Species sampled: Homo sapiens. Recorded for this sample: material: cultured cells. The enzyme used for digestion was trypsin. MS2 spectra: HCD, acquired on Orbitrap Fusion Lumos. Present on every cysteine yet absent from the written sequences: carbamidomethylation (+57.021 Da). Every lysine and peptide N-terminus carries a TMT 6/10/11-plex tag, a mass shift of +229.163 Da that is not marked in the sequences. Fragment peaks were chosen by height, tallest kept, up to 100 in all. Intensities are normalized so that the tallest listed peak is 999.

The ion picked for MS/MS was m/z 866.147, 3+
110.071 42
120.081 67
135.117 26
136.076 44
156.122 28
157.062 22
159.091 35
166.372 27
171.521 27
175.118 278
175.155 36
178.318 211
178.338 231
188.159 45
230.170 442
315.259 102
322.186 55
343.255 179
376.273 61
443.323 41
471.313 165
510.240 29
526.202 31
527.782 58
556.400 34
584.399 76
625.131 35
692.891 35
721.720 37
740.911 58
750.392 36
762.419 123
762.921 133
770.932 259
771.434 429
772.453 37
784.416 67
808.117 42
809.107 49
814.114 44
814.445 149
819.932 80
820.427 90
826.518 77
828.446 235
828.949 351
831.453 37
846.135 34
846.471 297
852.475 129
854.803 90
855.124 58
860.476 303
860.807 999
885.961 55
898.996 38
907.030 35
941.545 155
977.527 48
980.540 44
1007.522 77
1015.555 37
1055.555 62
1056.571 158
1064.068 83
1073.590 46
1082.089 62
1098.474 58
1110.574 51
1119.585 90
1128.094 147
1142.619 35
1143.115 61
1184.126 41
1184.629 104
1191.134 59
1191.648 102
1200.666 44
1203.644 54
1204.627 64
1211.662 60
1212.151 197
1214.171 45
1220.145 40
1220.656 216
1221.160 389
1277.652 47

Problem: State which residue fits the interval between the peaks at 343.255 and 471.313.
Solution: A residue mass of 128.059, that of glutamine (Q), matches the observed gap of 128.058.

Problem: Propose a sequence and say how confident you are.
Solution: LQLLEDDKENRYWIFR - 99%

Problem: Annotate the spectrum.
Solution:
175.118 → y_1
322.186 → y_2
784.416 → y_5
527.782 → y_7++
770.932 → y_9++
828.446 → y_10++
885.961 → y_11++
343.255 → b_1
471.313 → b_2
584.399 → b_3
826.518 → b_5
941.545 → b_6
1056.571 → b_7
828.949 → b_10++
907.030 → b_11++
1211.662 → b_15++
762.419 → y_9-NH3++
819.932 → y_10-NH3++
315.259 → a_1
443.323 → a_2
556.400 → a_3
860.476 → precursor-NH3+++
120.081 → Imm-F
136.076 → Imm-Y
159.091 → Imm-W
230.170 → tag ion
762.921 → y_9-NH3++ M+1
771.434 → y_9++ M+1
820.427 → y_10-NH3++ M+1

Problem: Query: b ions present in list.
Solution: b1, b2, b3, b5, b6, b7, b10, b11 and b15.

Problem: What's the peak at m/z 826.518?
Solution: m/z: 826.518 | Ion: b_5 | Description: the first 5 residues (LQLLE), charge 1+

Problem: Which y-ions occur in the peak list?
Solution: y1, y2, y5, y7, y9, y10 and y11.

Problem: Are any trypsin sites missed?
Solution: 2 missed: after K8 and R11.